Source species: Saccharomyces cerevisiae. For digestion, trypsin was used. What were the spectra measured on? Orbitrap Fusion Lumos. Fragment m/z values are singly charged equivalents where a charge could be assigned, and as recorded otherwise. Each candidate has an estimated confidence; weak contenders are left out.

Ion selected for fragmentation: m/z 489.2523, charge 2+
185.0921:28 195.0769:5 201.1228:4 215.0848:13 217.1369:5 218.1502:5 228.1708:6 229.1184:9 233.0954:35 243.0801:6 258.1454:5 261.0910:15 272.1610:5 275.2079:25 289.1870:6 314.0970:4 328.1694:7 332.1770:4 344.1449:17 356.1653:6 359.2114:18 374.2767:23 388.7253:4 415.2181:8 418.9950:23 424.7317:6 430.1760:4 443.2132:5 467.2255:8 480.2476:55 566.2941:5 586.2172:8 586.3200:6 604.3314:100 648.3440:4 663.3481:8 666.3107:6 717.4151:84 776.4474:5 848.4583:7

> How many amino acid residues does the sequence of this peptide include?
Residue count: 8.

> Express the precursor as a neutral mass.
976.490 Da, the result of (m/z minus 1.00728) times 2.

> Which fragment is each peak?
201.1228 int(ID-CO) | 228.1708 int(VK) | 229.1184 int(ID) | 233.0954 a2 | 243.0801 b2-H2O | 261.0910 b2 | 275.2079 y2 | 344.1449 int(IDD) | 356.1653 b3-H2O | 359.2114 y6++ | 374.2767 y3 | 424.7317 y7++ | 443.2132 int(IDDV) | 480.2476 prec-H2O++ | 586.2172 b5-H2O | 586.3200 y5-H2O | 604.3314 y5 | 717.4151 y6 | 848.4583 y7

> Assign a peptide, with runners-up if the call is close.
EMIDDVKK
Match confidence: 99%
Alternative assignments: n/a

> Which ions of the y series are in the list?
y2, y3, y5, y6 and y7.

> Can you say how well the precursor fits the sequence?
The calculated m/z comes out at 489.2522, for an error of +0.1 ppm.

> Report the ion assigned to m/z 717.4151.
The peak at m/z 717.4151 is the ion y6, which here means the last 6 residues (IDDVKK), charge 1+.

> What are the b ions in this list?
b2.